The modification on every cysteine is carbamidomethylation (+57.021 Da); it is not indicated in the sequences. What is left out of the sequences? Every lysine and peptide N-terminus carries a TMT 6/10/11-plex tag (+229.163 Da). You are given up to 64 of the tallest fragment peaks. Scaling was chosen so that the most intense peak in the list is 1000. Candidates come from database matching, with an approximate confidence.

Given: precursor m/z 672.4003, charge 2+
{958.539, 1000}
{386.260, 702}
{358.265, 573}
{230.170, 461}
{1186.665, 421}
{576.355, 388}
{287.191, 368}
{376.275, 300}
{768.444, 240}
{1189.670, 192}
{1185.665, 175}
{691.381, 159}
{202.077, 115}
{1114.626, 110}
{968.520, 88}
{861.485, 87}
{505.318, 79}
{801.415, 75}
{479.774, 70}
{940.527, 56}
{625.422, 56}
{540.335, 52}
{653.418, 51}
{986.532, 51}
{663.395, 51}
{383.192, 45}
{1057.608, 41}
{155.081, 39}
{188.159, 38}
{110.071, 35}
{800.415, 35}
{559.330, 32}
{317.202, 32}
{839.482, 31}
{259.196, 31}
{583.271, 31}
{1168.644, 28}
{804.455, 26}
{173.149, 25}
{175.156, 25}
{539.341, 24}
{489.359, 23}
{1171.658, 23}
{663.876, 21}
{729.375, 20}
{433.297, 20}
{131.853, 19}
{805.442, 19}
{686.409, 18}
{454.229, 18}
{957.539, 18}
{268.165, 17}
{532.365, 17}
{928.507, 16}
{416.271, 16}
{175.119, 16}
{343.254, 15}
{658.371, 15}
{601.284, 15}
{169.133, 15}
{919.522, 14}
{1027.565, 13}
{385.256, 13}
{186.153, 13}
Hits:
- GVPGIDAEK, firm, 99%
Modifications: only the fixed ones
Molecular formula: C54[13C]8H104N12[15N]2O18
Precursor mass error: -0.1 ppm
Intensity explained: 74%
Cleavages seen: 8 of 8
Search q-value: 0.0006
Precursor neutral mass: 1342.786 Da
Matched peaks:
- internal PG, 155.081
- intact tag, 230.170
- a1, 259.196
- internal PGI, 268.165
- b1, 287.191
- a2, 358.265
- y1, 376.275
- internal PGID, 383.192
- b2, 386.260
- internal PGIDA, 454.229
- y7^2, 479.774
- y2, 505.318
- b4, 540.335
- y3-17, 559.330
- y3, 576.355
- internal PGIDAE, 583.271
- a5, 625.422
- b5, 653.418
- parent-18^2, 663.395
- y4, 691.381
- b6, 768.444
- b7, 839.482
- y6, 861.485
- y7-18, 940.527
- y7, 958.539
- b8, 968.520
- y8, 1057.608

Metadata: Source species: Chryseobacterium sp. P567. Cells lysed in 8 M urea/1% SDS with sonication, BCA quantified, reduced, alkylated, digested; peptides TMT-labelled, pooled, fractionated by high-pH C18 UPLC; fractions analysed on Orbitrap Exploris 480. The sample: strain: WX1; material: cells; time: 24 h; medium: doxycycline degradation medium. enzyme=trypsin. Acquisition details: instrument Orbitrap Exploris 480, fragmentation HCD.